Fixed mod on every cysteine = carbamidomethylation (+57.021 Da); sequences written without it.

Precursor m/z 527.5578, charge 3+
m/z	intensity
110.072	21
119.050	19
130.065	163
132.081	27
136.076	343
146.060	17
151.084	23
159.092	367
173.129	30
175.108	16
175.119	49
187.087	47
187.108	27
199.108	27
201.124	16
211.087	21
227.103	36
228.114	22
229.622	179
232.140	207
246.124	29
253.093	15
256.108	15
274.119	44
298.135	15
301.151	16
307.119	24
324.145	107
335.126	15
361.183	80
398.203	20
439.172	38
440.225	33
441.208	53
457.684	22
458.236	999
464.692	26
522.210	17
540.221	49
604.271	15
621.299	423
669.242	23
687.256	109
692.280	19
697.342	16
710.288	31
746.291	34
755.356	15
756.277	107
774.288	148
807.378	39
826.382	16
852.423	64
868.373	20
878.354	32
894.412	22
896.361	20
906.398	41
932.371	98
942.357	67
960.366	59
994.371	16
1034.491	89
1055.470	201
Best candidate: WHDTM[Oxidation]SWYPEGR
Assignment confidence: high, 99%
Next best: none found
Mods: oxidation on M5; Error: +0.1 ppm; Protein match: dolichyl-phosphooligosaccharide-protein glycotransferase (NVIE_025270, A0A060HUN4); Residues the ladder does not order: W1-H2
Fragment assignments: 110.072: immonium H, 136.076: immonium Y, 159.092: immonium W, 175.119: y1, 199.108: PE-CO internal, 211.087: b3-H2O++, 227.103: PE internal, 229.622: y4++, 232.140: y2, 246.124: SW-CO internal, 253.093: HD internal, 256.108: SW-H2O internal, 274.119: SW internal, 324.145: b2, 335.126: b5-H2O++, 361.183: y3, 439.172: b3, 440.225: y4-H2O, 441.208: y4-NH3, 458.236: y4, 522.210: b4-H2O, 540.221: b4, 604.271: y5-NH3, 621.299: y5, 669.242: b5-H2O, 687.256: b5, 710.288: b6-CH4SO, 746.291: a6, 756.277: b6-H2O, 774.288: b6, 807.378: y6, 894.412: y7, 932.371: a7, 942.357: b7-H2O, 960.366: b7

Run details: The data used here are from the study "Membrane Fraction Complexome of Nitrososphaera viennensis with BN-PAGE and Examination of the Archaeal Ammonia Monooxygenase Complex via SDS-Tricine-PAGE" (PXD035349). organism=Nitrososphaera viennensis EN76. Recorded for this sample: strain: EN76; material: membrane fraction; medium: freshwater medium with ammonium chloride and pyruvate; setting: continuous bioreactor culture; extract: n-dodecyl-beta-D-maltoside solubilised membrane proteins, gel bands. The protease here was trypsin. Measured on Q Exactive HF. Where isotope peaks gave a fragment's charge, it was converted to its singly charged m/z.